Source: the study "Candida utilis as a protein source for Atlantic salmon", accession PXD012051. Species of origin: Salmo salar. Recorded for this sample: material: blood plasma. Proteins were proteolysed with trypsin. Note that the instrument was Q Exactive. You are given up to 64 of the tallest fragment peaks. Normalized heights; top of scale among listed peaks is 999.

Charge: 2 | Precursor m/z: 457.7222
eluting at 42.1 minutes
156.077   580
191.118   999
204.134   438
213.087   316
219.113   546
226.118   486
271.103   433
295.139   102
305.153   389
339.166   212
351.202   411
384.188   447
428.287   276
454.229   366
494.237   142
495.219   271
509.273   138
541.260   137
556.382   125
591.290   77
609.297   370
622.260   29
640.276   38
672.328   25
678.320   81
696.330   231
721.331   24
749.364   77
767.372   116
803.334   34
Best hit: FASPQLDH [0.99]
Modifications: none; Monoisotopic mass: 913.4294 Da; Error: +0.5 ppm; Cleavages seen: 6 of 7; Observed mass: 913.430 Da; Peptide ends: one end was not made by the enzyme; Order not fixed by the main ion series: P4-Q5
Fragment ions:
156.077   580 (y1+)
191.118   999 (a2+)
204.134   438 (?)
213.087   316 (?)
219.113   546 (b2+)
226.118   486 (int PQ)
271.103   433 (y2+)
295.139   102 (?)
305.153   389 (y5++)
339.166   212 (?)
351.202   411 (?)
384.188   447 (y3+)
428.287   276 (?)
454.229   366 (int PQLD)
494.237   142 (y4-H2O+)
495.219   271 (y4-NH3+)
509.273   138 (?)
541.260   137 (?)
556.382   125 (?)
591.290   77 (y5-H2O+)
609.297   370 (y5+)
622.260   29 (?)
640.276   38 (?)
672.328   25 (?)
678.320   81 (y6-H2O+)
696.330   231 (y6+)
721.331   24 (?)
749.364   77 (y7-H2O+)
767.372   116 (y7+)
803.334   34 (?)